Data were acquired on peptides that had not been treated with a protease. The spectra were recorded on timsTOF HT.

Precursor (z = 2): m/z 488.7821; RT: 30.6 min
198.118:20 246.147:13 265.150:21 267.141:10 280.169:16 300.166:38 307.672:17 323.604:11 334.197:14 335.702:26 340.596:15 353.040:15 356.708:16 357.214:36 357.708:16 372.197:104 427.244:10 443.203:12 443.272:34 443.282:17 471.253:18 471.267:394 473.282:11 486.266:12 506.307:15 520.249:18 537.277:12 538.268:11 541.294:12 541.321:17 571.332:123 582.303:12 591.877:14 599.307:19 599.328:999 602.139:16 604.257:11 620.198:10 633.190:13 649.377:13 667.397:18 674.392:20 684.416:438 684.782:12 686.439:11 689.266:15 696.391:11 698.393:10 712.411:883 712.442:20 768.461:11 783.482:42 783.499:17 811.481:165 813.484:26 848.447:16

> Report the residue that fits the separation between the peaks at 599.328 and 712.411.
The residue mass of leucine or isoleucine (L/I) is 113.084, which matches the gap of 113.083.

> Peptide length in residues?
The peptide is 9 residues long.

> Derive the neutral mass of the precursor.
Take the m/z, subtract 1.00728, multiply what remains by 2, and you get 975.550 Da.

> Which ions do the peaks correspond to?
265.15 is y2, 372.20 is b4, 471.27 is b5, 599.33 is b6, 300.17 is b6++, 712.41 is b7, 356.71 is b7++, 811.48 is b8, 674.39 is y6-H2O, 582.30 is b6-NH3, 443.27 is a5, 571.33 is a6, 684.42 is a7, 783.48 is a8

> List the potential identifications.
RGASVQLVF
Confidence: 95%

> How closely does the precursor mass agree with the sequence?
The calculated m/z comes out at 488.7824, for an error of -0.5 ppm.

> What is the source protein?
E3 ubiquitin-protein ligase synoviolin (Syvn1, Q9DBY1), residues 166 to 174.

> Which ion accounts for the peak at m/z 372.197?
m/z 372.197 represents b4, namely the first 4 residues (RGAS), charge 1+.